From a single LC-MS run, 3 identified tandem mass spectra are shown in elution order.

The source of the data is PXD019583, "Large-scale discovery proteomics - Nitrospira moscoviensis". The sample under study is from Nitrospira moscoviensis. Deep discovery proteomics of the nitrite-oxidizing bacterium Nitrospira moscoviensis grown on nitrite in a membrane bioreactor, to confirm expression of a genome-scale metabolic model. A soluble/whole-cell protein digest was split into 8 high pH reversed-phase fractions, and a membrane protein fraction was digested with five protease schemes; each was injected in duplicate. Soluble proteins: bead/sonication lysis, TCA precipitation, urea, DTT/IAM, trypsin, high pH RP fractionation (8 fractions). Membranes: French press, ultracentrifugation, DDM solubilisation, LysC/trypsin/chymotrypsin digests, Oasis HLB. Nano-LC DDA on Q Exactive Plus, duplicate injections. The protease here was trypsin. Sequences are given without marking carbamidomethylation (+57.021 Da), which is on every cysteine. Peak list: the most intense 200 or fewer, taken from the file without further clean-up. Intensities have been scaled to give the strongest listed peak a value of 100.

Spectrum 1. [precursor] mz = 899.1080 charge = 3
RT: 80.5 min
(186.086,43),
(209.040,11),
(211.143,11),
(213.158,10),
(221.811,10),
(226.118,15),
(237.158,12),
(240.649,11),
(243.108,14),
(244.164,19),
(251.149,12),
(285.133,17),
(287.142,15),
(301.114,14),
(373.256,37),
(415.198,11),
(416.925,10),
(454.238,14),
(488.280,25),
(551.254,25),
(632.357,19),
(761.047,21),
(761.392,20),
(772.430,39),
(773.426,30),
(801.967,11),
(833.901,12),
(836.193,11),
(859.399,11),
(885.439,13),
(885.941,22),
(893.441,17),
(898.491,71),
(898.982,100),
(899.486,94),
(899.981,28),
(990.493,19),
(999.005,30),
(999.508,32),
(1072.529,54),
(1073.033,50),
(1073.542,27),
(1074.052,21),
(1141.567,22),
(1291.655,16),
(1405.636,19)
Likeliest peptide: NADLHFNLGTAYDKLDRFDDVVR with an M+1 precursor
Reliability: strong, 90%
Backbone bonds with an ion: 7 of 22
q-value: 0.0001
From protein: Uncharacterized protein (NITMOv2_3773, A0A0K2GH35)
Ions assigned:
mz,ion
1072.529,y18(2+)
1073.033,y18(2+) 13C
186.086,b2
373.256,y3
999.508,y17(2+) 13C
999.005,y17(2+)
1073.542,y18(2+) 13C2
488.280,y4
551.254,b5
885.941,y15(2+) 13C
1074.052,y18(2+) 13C3
990.493,y17-NH3(2+)
285.133,int HF
301.114,b3
885.439,y15(2+)
251.149,int LH

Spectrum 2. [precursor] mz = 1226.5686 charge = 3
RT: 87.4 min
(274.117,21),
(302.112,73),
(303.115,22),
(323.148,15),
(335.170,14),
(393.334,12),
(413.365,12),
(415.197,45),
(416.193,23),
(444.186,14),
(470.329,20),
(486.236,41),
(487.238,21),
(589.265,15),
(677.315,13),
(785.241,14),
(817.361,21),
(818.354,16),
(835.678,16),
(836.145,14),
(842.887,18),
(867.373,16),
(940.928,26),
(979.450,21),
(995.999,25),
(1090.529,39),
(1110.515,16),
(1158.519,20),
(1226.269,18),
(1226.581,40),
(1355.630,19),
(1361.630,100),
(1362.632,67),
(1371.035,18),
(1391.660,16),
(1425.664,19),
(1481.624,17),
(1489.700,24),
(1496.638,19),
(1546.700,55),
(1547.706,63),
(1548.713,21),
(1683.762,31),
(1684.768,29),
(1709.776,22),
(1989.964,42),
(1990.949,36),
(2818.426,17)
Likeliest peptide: DWLAVEDHCAGIEHVFLHGQPGEVYNIGGGNER with an M+2 precursor
Reliability: strong, 90%
Backbone bonds with an ion: 12 of 32
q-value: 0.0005
From protein: dTDP-glucose 4,6-dehydratase (rmlB, A0A0K2GGY4)
Ions assigned:
mz,ion
1361.630,y13
302.112,b2
1362.632,y13 13C
1547.706,y15 13C
1546.700,y15
415.197,b3
486.236,b4
1090.529,y20(2+)
1683.762,y16
1684.768,y16 13C
1489.700,y14
303.115,b2 13C
487.238,b4 13C
274.117,a2
1548.713,y15 13C2
979.450,y9
817.361,b14(2+)
1496.638,b13
1355.630,y25(2+)
589.265,y6

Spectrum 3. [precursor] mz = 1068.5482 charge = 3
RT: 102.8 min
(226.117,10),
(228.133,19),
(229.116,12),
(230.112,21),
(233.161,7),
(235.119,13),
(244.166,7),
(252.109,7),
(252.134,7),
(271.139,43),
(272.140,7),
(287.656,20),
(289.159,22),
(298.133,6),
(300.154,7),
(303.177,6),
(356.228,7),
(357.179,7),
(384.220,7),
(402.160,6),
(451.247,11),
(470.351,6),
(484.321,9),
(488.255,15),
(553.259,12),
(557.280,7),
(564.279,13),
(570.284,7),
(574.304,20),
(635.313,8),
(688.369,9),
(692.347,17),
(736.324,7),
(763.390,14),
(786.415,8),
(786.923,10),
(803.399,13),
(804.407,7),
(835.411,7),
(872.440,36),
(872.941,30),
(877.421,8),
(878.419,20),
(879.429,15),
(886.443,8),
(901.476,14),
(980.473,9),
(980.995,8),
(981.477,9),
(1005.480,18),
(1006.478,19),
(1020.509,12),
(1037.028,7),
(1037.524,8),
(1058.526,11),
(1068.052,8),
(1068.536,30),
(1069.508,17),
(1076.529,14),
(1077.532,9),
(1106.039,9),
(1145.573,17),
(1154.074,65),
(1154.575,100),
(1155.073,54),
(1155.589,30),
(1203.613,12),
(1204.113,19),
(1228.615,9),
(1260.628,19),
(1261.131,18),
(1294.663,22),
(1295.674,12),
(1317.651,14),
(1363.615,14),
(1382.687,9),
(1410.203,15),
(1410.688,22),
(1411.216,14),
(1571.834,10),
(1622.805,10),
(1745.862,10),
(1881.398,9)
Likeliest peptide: GVNIGEINVPHLTDGDIESLLDVLDRENR with an M+1 precursor
Reliability: very strong, 98%
Backbone bonds with an ion: 14 of 28
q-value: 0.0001
From protein: Novel STAND NTPase 5 domain-containing protein (NITMOv2_0746, A0A0K2G995)
Ions assigned:
mz,ion
1154.575,y20(2+) 13C
1154.074,y20(2+)
1155.073,y20(2+) 13C2
271.139,b3
872.440,y15(2+)
872.941,y15(2+) 13C
289.159,y2
574.304,y4
287.656,y4(2+)
1204.113,y21(2+) 13C
1260.628,y22(2+)
1261.131,y22(2+) 13C
1145.573,y20-NH3(2+)
1410.203,y25(2+)
901.476,y7
553.259,b6-NH3
1203.613,y21(2+)
451.247,y7(2+)
1571.834,y13
786.923,y13(2+) 13C
980.473,y17(2+)
980.995,b19(2+)
1037.524,y18(2+) 13C
786.415,y13(2+)
570.284,b6
557.280,y4-NH3
1037.028,y18(2+)
835.411,y14-NH3(2+)
272.140,b3 13C
384.220,b4
356.228,a4
300.154,int IGE